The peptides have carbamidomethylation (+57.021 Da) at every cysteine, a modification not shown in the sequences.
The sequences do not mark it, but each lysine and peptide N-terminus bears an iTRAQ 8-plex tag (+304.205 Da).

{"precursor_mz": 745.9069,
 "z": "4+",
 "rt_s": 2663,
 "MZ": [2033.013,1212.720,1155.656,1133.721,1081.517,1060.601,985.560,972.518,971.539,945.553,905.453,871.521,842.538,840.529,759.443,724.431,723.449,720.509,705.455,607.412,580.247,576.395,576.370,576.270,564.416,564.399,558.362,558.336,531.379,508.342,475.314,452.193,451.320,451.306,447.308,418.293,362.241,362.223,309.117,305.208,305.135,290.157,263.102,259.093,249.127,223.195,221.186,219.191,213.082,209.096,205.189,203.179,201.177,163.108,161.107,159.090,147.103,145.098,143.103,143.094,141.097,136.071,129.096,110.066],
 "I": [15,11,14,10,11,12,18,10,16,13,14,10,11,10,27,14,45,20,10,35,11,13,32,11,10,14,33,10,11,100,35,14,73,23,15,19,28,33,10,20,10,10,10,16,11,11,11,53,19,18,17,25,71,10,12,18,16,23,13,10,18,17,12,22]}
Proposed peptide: GITFFDTADFYGAHANEVLVGK (confidence 90%)
Molecular formula: C124[13C]14H206N32[15N]2O39
Bond coverage: 5 of 21
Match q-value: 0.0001
Measured neutral mass: 2979.598 Da
Matched peaks:
  451.320 y(1)
  452.193 HANE internal
  508.342 y(2)
  558.362 b(3)-H2O
  576.370 b(3)
  607.412 y(3)
  1081.517 b(17)(2+)

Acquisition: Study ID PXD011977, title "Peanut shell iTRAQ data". The sample was prepared from Arachis hypogaea. Experimental condition: run type: fraction series; material: shell; extract: high-pH reversed-phase peptide fraction; itraq channels: mixed treatment conditions. Cleavage enzyme: trypsin. Instrument for these spectra: TripleTOF 5600.